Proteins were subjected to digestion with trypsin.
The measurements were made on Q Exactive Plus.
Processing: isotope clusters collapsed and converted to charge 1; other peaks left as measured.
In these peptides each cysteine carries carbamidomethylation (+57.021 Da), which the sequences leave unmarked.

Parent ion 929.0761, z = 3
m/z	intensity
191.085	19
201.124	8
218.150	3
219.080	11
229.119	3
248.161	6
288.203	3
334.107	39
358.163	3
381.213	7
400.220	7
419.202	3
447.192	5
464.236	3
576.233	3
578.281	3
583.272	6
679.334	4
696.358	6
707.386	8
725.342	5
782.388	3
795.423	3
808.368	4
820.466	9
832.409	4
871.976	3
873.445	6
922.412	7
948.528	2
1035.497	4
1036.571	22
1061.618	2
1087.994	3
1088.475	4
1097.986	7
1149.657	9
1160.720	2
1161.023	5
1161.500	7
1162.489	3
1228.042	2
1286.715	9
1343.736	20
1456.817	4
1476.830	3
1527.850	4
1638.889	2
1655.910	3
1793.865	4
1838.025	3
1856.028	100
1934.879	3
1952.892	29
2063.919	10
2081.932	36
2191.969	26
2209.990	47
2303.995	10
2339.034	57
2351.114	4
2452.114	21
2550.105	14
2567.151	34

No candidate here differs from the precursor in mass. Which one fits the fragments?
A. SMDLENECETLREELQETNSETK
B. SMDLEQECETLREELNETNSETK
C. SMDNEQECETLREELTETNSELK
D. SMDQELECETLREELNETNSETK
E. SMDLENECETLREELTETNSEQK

B, that is, SMDLEQECETLREELNETNSETK. Counting the matched b and y ions gives 14 for A, 19 for B, 4 for C, 16 for D and 8 for E.

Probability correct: 99%
Identified fragments: 191.085 -> a2, 201.124 -> DL-CO internal, 219.080 -> b2, 229.119 -> DL internal, 248.161 -> y2, 334.107 -> b3, 358.163 -> DLE internal, 447.192 -> b4, 464.236 -> y4, 576.233 -> b5, 578.281 -> y5, 725.342 -> y12^2, 808.368 -> y7, 832.409 -> y14^2, 922.412 -> y8, 1035.497 -> y9, 1161.023 -> y19-H2O^2, 1161.500 -> b19^2, 1934.879 -> y16-H2O, 1952.892 -> y16, 2063.919 -> y17-H2O, 2081.932 -> y17, 2191.969 -> y18-H2O, 2209.990 -> y18, 2303.995 -> b19-H2O, 2339.034 -> y19, 2452.114 -> y20, 2550.105 -> y21-NH3, 2567.151 -> y21